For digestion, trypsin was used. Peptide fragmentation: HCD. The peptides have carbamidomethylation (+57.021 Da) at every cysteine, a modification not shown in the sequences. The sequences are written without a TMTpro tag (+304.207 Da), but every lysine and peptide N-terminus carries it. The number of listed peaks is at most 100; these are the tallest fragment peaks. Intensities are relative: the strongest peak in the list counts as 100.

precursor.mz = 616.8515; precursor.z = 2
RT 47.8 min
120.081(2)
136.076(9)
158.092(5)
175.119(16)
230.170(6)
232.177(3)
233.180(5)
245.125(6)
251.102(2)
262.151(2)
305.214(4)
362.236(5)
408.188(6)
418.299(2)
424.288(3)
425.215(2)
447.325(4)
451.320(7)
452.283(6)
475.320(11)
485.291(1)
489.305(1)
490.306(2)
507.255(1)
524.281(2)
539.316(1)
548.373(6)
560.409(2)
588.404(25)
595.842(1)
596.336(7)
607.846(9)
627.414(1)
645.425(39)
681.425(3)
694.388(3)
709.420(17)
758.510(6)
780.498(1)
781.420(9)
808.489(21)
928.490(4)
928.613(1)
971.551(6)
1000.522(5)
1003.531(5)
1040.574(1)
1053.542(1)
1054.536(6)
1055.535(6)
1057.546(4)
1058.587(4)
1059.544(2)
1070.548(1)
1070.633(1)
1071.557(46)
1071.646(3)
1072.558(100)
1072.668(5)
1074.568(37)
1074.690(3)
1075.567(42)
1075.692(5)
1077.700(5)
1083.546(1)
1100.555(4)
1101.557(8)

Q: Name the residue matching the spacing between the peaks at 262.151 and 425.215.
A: The step is 163.064; tyrosine (Y) has residue mass 163.063 and matches it.

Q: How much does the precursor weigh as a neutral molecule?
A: The value is 1231.688 Da, the product of (m/z − 1.00728) and 2.

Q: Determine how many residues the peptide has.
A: Residue count: 8.

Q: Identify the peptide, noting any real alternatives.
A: FSGIVYSR
Estimated confidence: 0.99

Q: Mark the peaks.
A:
y1 175.119
y2 262.151
y3 425.215
y4 524.281
y6 694.388
y7 781.420
b1 452.283
b2 539.316
b3 596.336
b4 709.420
b5 808.489
b6 971.551
b7 1058.587
y1-NH3 158.092
y2-NH3 245.125
y3-NH3 408.188
y4-NH3 507.255
b7-H2O 1040.574
a1 424.288
a4 681.425
a5 780.498
parent-H2O²⁺ 607.846
immonium F 120.081
immonium Y 136.076
tag ion 305.214

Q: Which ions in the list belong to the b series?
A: b1, b2, b3, b4, b5, b6 and b7.

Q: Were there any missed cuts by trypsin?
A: Missed sites: 0.